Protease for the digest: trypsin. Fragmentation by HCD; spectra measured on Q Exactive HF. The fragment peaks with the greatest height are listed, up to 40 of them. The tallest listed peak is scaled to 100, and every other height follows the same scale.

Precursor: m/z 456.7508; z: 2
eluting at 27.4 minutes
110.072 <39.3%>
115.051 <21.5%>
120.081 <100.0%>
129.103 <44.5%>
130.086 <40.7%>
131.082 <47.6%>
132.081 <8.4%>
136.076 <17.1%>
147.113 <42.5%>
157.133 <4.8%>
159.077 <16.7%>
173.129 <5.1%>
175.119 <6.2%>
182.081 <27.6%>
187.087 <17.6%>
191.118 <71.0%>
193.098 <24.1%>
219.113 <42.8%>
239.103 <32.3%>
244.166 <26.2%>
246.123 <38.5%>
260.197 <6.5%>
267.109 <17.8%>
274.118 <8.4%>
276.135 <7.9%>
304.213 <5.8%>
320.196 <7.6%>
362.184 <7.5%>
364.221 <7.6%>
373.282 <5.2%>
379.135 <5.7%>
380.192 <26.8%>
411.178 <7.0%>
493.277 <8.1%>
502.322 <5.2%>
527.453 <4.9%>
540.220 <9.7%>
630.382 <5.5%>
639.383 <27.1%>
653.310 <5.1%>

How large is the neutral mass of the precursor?
Neutral mass = 2 × (m/z − 1.00728) = 911.487 Da.

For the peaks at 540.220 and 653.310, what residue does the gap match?
The gap amounts to 113.090; the matching residue is leucine or isoleucine (L/I) at residue mass 113.084.

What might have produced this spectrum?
{"SWHEILK": "98%"}

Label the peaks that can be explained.
y1 at 147.113, y2 at 260.197, y3 at 373.282, y4 at 502.322, y5 at 639.383, y5 2+ at 320.196, b2 at 274.118, b3 at 411.178, b4 at 540.220, b5 at 653.310, y1-H2O at 129.103, y1-NH3 at 130.086, a2 at 246.123, int(HEI-H2O) at 362.184, int(HEI) at 380.192, int(HEIL) at 493.277, imm. H at 110.072

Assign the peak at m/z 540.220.
The identity of the m/z 540.220 peak is b4: the first 4 residues (SWHE), charge 1+.

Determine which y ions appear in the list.
y1, y2, y3, y4 and y5.